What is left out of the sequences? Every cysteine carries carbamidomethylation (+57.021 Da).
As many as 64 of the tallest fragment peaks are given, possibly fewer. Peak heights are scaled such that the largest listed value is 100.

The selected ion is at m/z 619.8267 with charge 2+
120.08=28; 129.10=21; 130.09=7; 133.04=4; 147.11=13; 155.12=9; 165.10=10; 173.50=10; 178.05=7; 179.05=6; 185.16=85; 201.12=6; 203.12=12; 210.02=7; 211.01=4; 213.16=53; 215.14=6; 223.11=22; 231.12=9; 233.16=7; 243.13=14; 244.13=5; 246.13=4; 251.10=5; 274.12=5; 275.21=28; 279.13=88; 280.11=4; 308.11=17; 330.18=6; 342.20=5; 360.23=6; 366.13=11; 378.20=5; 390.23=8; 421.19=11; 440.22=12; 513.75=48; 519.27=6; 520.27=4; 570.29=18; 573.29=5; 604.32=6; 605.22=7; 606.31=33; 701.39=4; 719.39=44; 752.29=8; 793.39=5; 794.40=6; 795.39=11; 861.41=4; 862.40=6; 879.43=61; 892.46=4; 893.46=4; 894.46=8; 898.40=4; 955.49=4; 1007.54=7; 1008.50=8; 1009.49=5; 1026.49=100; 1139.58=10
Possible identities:
1) VLFCLSEDKK, 99%
Modifications: only the fixed ones | Calculated monoisotopic mass: 1237.6377 Da | Backbone bonds with an ion: 9 of 9 | From protein: Cofilin-1 (Cfl1, P18760) | Location: 36-45 | Order taken from the database: none
Peak annotations:
imm F	120.08
y1-H2O+	129.10
y1-NH3+	130.09
imm C(cam)	133.04
y1+	147.11
a2+	185.16
int(LS)	201.12
b2+	213.16
int(DK)	244.13
int(CL-CO)	246.13
int(CL)	274.12
y2+	275.21
int(FC-CO)	280.11
int(FC)	308.11
b3+	360.23
y3+	390.23
int(LFC)	421.19
y7++	440.22
y8++	513.75
y4+	519.27
y9++	570.29
y5+	606.31
y6-H2O+	701.39
y6+	719.39
y7-H2O+	861.41
y7-NH3+	862.40
y7+	879.43
y8+	1026.49
y9+	1139.58

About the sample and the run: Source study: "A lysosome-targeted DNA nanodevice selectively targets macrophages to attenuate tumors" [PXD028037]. The sample was prepared from Mus musculus. Cells lysed in 4% sodium deoxycholate, reduced with DTT, alkylated with iodoacetamide, trypsin digested overnight, SDC removed by TFA precipitation, desalted on Oasis HLB µElution plate; LC-MS/MS on Orbitrap Fusion Lumos. Enzyme used for proteolysis: trypsin. Spectra were acquired by HCD fragmentation; the instrument was Orbitrap Fusion Lumos.